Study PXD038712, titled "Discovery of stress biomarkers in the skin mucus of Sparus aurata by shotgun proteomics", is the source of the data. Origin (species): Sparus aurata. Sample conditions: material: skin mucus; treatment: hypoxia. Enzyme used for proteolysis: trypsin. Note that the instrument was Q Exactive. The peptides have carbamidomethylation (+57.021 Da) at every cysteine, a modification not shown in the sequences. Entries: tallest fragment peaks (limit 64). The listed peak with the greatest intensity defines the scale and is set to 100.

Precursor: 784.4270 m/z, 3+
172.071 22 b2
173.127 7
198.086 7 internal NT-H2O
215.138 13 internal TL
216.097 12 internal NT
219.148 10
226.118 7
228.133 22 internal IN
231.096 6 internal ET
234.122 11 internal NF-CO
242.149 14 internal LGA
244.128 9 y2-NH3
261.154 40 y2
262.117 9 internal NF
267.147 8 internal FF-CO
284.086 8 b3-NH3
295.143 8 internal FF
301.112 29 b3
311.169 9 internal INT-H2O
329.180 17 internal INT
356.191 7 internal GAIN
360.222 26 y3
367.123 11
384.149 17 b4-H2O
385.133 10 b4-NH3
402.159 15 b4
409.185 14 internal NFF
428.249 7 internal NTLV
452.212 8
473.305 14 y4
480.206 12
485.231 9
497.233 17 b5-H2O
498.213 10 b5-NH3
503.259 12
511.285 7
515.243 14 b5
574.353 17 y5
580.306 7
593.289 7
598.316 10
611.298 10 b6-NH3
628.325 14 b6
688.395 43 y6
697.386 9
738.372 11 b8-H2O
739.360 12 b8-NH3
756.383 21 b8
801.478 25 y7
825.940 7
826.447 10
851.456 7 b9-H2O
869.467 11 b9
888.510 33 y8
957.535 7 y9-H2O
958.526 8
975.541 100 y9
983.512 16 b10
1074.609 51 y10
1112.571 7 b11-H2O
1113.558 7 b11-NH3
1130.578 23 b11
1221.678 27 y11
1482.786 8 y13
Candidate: NGETLLGAINFFVSSINTLVNK
Assignment confidence: 0.99
Alternatives: -
PTMs: none
Elemental formula: C106H171N27O33
Precursor error: +2.5 ppm
Explained intensity: 86%
From protein: ADP-ribosylation factor interacting protein 2b (ARFIP2, A0A671WJQ3)
Organism: Sparus aurata
Stretches of unproven order: N1-G2, G7-A8, N21-K22